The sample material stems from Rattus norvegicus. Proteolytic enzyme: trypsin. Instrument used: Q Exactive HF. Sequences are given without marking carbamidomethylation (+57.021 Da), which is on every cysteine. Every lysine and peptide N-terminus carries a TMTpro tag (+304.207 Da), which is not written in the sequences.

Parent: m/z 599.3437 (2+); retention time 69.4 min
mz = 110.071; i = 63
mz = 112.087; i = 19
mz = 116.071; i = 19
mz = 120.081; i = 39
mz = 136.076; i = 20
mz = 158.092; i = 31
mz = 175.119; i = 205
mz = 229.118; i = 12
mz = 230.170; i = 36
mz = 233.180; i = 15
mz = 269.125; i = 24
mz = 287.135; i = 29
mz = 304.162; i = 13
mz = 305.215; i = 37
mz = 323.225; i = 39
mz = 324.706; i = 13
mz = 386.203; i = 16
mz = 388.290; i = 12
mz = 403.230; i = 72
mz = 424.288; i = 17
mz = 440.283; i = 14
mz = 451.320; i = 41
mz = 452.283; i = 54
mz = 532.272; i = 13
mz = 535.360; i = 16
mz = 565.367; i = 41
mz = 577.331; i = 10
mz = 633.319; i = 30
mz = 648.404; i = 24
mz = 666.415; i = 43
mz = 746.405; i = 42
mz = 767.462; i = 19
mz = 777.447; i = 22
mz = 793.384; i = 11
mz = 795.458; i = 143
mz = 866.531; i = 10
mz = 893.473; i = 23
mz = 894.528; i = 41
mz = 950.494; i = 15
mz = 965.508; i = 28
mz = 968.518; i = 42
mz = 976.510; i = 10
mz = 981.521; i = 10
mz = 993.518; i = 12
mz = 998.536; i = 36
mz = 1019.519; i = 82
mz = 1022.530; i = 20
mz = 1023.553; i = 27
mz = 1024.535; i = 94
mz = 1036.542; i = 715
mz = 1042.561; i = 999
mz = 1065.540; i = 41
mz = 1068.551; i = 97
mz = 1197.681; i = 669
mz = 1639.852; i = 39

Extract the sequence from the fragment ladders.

In neutral form, the 2+ precursor at m/z 599.3437 has a mass of 1196.673 Da.

The y ladder begins at 19.018 (water plus a proton) and is read from the C-terminus:
y1 175.119: +156.101 = R
y2 304.162: +129.043 = E
y3 403.230: +99.068 = V
y4 532.272: +129.042 = E
y5 633.319: +101.047 = T
y6 746.405: +113.086 = L/I
Delta (MH+ - last y): 451.28 = F with the terminal +304.21

b series, read from the N-terminus, beginning at a proton (1.007):
b1 452.283: +451.276 = F with the terminal +304.21
b2 565.367: +113.084 = L/I
b3 666.415: +101.048 = T
b4 795.458: +129.043 = E
b5 894.528: +99.070 = V
End of the b ladder to MH+ - H2O: 285.14 = a gap, perhaps E + R, or V + W

The spectrum matches FLTEVER, whose calculated mass is 1196.673 Da. The mass differences alone cannot distinguish L from I.

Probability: 99%
Explained peaks:
1197.681 → parent
175.119 → y1
795.458 → b4
403.230 → y3
452.283 → b1
666.415 → b3
746.405 → y6
565.367 → b2
894.528 → b5
120.081 → immonium F
305.215 → cleaved tag
158.092 → y1-NH3
633.319 → y5
287.135 → y2-NH3
648.404 → b3-H2O
777.447 → b4-H2O
767.462 → a4
112.087 → immonium R-NH3
424.288 → a1
386.203 → y3-NH3
304.162 → y2
532.272 → y4
866.531 → a5